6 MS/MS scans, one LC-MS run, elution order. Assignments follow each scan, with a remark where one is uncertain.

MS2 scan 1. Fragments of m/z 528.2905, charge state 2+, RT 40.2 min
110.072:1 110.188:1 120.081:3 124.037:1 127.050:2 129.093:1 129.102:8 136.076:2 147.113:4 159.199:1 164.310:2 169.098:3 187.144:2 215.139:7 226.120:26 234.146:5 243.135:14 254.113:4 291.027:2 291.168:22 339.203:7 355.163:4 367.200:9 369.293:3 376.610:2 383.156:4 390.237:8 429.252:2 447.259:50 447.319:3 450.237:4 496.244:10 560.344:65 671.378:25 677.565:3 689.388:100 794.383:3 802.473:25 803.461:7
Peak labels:
ion	m/z
a2	127.050
y1-18	129.102
y1	147.113
internal IE-28	215.139
a3	226.120
y2	234.146
internal IE	243.135
b3	254.113
y3	291.168
a4	339.203
b4	367.200
y4	390.237
y5-18	429.252
y5	447.259
b5	496.244
y6	560.344
y7-18	671.378
y7	689.388
y8	802.473
Best hit: N(-nh3)GVIELGVGSK 70%

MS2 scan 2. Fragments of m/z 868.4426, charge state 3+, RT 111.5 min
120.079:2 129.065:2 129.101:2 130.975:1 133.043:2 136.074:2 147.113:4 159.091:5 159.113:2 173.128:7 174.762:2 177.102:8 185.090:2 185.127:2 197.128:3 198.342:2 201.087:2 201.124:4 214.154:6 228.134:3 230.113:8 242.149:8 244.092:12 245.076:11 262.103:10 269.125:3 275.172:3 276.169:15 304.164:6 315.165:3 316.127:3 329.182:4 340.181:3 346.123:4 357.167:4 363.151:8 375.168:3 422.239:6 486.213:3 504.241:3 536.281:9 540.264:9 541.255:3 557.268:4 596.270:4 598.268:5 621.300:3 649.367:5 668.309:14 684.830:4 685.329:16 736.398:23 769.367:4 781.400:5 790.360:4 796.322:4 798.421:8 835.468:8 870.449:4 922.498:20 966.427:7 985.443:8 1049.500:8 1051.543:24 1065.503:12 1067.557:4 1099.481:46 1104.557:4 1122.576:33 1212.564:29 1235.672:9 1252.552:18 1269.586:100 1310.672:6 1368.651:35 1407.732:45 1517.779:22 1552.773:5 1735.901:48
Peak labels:
ion	m/z
Imm-F	120.079
y1-18	129.101
y1	147.113
internal SL-28	173.128
a1	177.102
internal IA	185.127
internal EA	201.087
internal SL	201.124
internal NL	228.134
internal EN	244.092
y2	275.172
a2	276.169
b2	304.164
internal SLN	315.165
y3	422.239
b4	504.241
y4	536.281
b10-17^2	598.268
y5	649.367
b12^2	684.830
y6	736.398
b6	769.367
y7	835.468
y8	922.498
b8	985.443
y9	1051.543
b9	1099.481
y10-18	1104.557
y10	1122.576
b10	1212.564
y11	1235.672
b11-17	1252.552
b11	1269.586
b12	1368.651
b14	1552.773
Best hit: (cam)-FVEAQHSENLGVIAESVSLNFQK 65%

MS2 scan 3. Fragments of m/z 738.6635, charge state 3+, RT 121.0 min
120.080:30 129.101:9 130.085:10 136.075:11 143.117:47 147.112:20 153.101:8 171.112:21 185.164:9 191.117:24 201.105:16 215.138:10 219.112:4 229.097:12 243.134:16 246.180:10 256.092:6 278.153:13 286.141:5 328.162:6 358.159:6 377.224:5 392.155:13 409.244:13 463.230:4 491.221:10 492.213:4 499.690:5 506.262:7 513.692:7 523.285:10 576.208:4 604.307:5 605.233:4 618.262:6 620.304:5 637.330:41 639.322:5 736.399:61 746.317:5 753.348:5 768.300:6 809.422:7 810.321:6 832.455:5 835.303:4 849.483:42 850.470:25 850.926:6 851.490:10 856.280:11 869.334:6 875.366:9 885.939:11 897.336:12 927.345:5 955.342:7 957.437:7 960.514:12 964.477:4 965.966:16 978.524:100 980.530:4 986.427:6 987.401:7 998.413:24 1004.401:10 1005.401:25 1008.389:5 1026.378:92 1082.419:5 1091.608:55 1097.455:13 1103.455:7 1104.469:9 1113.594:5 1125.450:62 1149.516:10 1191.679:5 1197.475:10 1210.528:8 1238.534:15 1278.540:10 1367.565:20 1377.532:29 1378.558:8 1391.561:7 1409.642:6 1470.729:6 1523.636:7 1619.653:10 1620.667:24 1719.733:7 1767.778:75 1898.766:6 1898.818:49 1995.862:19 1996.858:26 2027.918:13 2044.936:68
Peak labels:
ion	m/z
Imm-F	120.080
y1-18	129.101
y1-17	130.085
Imm-Y	136.075
y1	147.112
a2	191.117
b2-18	201.105
b2	219.112
y2	278.153
y3	377.224
y4	506.262
y12^2	753.348
y9	1149.516
b10-18	1210.528
y10	1278.540
y14	1767.778
y15	1898.818
y16	1995.862
y16 13C	1996.858
Best hit: AFPMFDNIEYTEDIEVMK + a sodium ion in place of a proton (+21.982 Da) (site open) 90%
Protein match: Probable malate:quinone oxidoreductase 2 (mqo2, P65424)

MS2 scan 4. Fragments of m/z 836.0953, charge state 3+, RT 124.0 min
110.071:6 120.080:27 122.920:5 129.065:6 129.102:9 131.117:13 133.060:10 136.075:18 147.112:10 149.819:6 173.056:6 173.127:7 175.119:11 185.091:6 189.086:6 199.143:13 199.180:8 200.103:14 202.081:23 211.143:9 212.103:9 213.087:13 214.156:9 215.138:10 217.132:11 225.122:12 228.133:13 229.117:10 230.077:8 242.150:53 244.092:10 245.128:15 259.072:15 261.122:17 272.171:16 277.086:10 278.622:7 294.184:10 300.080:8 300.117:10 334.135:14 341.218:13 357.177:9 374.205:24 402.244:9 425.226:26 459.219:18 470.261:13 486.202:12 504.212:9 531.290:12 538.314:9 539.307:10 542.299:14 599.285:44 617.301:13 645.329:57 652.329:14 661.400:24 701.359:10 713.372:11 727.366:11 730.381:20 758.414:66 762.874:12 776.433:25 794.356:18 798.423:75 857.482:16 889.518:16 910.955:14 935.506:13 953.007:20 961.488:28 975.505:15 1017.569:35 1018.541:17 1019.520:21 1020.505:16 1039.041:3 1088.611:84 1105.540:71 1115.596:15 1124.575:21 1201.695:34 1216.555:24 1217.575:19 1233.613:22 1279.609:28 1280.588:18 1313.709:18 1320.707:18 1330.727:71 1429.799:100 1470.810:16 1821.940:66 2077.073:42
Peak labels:
ion	m/z
Imm-F	120.080
y1-18	129.102
Imm-Y	136.075
y1	147.112
b2-64	213.087
b2-18	259.072
b2	277.086
y2	294.184
internal LNL	341.218
internal PYL	374.205
y3	425.226
b4-18	486.202
b4	504.212
y4	538.314
b5-18	599.285
b5	617.301
y5	701.359
b6	730.381
y6	798.423
y7	961.488
y9	1105.540
y10-17	1216.555
y10	1233.613
Best hit: EM(ox)LNLIAQTQLQSGYPYLMFK isolated at M+2 99%
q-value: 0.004
Stretches of unproven order: E1-M2, L3-N4, A7-L11, S13-G14

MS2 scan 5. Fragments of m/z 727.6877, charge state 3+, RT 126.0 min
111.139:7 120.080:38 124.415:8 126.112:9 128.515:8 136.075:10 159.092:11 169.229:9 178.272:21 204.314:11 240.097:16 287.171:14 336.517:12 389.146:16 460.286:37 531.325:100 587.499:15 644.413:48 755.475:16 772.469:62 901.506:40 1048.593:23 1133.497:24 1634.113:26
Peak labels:
ion	m/z
Imm-F	120.080
Imm-W	159.092
internal DSW	389.146
y4	460.286
y5	531.325
y6	644.413
y7	772.469
y8	901.506
y9	1048.593
b11	1133.497
Best hit: ASGVSVDSWDEFEQLATALR 90%
Error: +1.2 ppm
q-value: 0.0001
Stretches of unproven order: A1-E11, T17-R20

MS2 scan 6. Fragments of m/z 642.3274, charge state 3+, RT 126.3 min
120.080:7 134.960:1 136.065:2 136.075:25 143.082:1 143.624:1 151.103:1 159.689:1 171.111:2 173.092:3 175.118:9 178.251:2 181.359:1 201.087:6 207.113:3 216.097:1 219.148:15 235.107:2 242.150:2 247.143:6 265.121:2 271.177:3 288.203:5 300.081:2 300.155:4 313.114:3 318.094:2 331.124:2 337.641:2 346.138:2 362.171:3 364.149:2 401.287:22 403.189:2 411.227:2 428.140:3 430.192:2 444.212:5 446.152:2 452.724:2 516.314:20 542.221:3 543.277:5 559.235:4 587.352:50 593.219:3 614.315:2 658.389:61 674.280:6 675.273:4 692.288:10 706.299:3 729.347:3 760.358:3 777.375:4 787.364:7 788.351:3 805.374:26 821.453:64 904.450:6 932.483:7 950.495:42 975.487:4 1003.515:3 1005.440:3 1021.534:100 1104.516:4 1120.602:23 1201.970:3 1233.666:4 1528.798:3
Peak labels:
ion	m/z
Imm-F	120.080
Imm-Y	136.075
internal AA	143.082
internal VA	171.111
internal AE-28	173.092
y1	175.118
internal AE	201.087
internal YA-28	207.113
internal SQ	216.097
a2	219.148
internal YA	235.107
internal QL	242.150
b2	247.143
y2-17	271.177
y2	288.203
internal DN(deam)S-18	300.081
internal VAE	300.155
internal N(deam)SQ-18	313.114
internal DN(deam)S	318.094
internal N(deam)SQ	331.124
internal AEY-18	346.138
b3	362.171
internal AEY	364.149
y3	401.287
y7^2	411.227
internal N(deam)SQL	444.212
internal DN(deam)SQ	446.152
y4	516.314
y5	587.352
y6	658.389
b6-18	674.280
b6	692.288
a7	777.375
b7-18	787.364
b7-17	788.351
b7	805.374
y7	821.453
b8	904.450
y8-18	932.483
y8	950.495
b9	975.487
y9-18	1003.515
y9	1021.534
b10	1104.516
y10	1120.602
Best hit: VFDN(deam)SQLVAEYAADIIR 90% / VFDNSQ(deam)LVAEYAADIIR 5%
Error: +1.3 ppm
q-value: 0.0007
Stretches of unproven order: V1-F2, N4-Q6

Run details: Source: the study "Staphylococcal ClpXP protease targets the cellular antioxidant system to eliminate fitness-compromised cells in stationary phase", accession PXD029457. The sample was obtained from Staphylococcus aureus. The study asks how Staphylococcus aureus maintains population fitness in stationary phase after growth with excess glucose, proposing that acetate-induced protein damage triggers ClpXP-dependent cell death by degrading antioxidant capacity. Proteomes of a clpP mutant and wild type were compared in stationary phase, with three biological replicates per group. The proteins had been digested by trypsin. Acquired on Orbitrap Fusion Lumos.